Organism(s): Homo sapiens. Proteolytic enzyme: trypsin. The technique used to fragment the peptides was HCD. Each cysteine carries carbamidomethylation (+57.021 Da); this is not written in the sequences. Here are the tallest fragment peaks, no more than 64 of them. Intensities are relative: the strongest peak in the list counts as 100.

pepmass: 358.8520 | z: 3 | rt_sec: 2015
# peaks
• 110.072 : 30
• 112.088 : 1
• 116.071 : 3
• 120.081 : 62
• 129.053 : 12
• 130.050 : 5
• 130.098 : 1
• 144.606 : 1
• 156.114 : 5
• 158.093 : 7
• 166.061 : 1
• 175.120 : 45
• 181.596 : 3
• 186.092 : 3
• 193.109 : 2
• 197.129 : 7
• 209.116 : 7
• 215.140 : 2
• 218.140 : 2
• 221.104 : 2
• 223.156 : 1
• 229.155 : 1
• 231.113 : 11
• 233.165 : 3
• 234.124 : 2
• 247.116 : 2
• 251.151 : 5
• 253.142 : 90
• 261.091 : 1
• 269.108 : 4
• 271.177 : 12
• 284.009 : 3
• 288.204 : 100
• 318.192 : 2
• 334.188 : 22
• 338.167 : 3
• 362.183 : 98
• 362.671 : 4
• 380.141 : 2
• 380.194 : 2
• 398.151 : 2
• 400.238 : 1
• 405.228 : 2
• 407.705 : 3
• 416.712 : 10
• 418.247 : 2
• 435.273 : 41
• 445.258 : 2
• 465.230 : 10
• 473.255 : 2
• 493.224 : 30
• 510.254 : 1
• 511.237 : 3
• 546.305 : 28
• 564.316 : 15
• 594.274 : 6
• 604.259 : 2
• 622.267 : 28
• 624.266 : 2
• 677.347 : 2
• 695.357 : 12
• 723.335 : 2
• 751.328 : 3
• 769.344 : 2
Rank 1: Q[+0.9840]LHMEFLR
Probability correct: 0.99
Modifications: deamidation on Q1
Precursor mass error: +1.3 ppm
Cleavages seen: 7 of 7
Protein match: S-methylmethionine--homocysteine S-methyltransferase BHMT2 (BHMT2, Q9H2M3)
Protein positions: 58-65
Observed mass: 1073.534 Da
Residues whose order the peaks leave open: none
Peak assignments: 175.120 [y1], 288.204 [y2], 144.606 [y2++], 435.273 [y3], 218.140 [y3++], 564.316 [y4], 695.357 [y5], 416.712 [y6++], 473.255 [y7++], 380.194 [b3], 511.237 [b4], 158.093 [y1-NH3], 271.177 [y2-NH3], 418.247 [y3-NH3], 546.305 [y4-H2O], 677.347 [y5-H2O], 407.705 [y6-H2O++], 362.183 [b3-H2O], 181.596 [b3-H2O++], 493.224 [b4-H2O], 247.116 [b4-H2O++], 622.267 [b5-H2O], 769.344 [b6-H2O], 215.140 [a2], 223.156 [internal-LH-CO], 251.151 [internal-LH], 261.091 [internal-ME], 269.108 [internal-HM], 380.141 [internal-HME-H2O], 398.151 [internal-HME], 110.072 [immonium H], 112.088 [immonium R-NH3], 120.081 [immonium F]